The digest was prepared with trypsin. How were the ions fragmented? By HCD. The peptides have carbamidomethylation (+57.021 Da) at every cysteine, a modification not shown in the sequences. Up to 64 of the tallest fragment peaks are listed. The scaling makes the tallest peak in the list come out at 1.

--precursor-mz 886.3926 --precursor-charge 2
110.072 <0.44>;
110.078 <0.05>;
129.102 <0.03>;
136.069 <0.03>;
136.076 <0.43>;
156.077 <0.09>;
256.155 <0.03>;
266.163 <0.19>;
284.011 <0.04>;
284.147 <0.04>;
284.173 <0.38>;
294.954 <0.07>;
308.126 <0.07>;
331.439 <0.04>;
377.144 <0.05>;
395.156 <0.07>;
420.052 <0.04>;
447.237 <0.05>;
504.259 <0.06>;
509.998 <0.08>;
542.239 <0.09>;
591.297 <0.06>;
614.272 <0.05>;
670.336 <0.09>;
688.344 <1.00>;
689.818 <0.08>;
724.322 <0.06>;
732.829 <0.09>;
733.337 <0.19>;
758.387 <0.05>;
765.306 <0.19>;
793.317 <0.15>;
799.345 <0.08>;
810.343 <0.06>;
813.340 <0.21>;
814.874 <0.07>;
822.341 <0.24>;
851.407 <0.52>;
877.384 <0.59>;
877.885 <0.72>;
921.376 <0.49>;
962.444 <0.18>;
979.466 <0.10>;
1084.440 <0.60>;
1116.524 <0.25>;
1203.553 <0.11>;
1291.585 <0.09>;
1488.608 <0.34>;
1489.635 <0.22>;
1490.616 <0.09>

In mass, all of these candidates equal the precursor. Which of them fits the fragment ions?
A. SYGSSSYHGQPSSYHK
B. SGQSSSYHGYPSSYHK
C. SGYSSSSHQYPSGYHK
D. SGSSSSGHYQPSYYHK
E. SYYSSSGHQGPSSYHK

Answer: C, SGYSSSSHQYPSGYHK. Tally of matched b and y ions: 8 for A, 4 for B, 17 for C, 4 for D and 4 for E.

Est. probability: 99%
Marked peaks:
688.344	y6
877.885	precursor-NH3 2+
1084.440	b10
877.384	precursor-H2O 2+
851.407	y7
921.376	b9
110.072	H immonium
136.076	Y immonium
284.173	y2
1488.608	b14
1116.524	y9
813.340	b15 2+
266.163	y2-H2O
962.444	y8-NH3
793.317	b8
1203.553	y10
979.466	y8
542.239	int(PSGYH)
732.829	y13 2+
670.336	y6-H2O
308.126	b3
395.156	b4
724.322	y13-NH3 2+
591.297	y5
504.259	y4
447.237	y3
377.144	b4-H2O
129.102	y1-H2O